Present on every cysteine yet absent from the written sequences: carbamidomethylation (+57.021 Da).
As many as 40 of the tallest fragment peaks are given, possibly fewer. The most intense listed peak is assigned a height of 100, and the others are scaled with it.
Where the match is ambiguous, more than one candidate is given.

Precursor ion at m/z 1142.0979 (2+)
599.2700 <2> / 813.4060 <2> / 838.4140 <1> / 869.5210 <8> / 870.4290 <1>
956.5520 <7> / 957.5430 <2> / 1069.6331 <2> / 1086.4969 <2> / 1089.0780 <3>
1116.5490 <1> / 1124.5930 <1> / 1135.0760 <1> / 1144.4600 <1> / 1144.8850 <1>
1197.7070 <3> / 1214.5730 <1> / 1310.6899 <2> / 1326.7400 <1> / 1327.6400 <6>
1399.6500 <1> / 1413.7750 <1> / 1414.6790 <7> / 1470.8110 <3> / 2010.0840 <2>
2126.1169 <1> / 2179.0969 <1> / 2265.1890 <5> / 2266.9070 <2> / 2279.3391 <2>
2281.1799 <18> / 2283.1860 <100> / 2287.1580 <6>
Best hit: ASDPLDTLGSEGALSPGGVASLLR, 90%
Theoretical neutral mass: 2282.1754 Da; Mass error: +2.6 ppm; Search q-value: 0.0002; Measured neutral mass: 2282.181 Da; Order taken from the database: A1-D3, P4-D6, T7-L8, G12-A13, P16-R24
Interpreted peaks: 599.2700 (b6) | 813.4060 (b8) | 869.5210 (y9) | 870.4290 (b9) | 956.5520 (y10) | 1069.6331 (y11) | 1086.4969 (b11) | 1197.7070 (y13) | 1214.5730 (b13) | 1326.7400 (y14) | 1327.6400 (b14) | 1413.7750 (y15) | 1414.6790 (b15) | 1470.8110 (y16) | 2010.0840 (y21) | 2283.1860 (p)

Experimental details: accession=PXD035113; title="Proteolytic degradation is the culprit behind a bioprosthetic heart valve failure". Sampled organism(s): Homo sapiens. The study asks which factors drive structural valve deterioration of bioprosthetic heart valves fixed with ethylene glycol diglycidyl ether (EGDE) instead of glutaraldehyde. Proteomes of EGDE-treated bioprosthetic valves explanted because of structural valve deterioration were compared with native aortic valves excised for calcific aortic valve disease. Digestion of the proteins employed trypsin. The instrument in this experiment was maXis.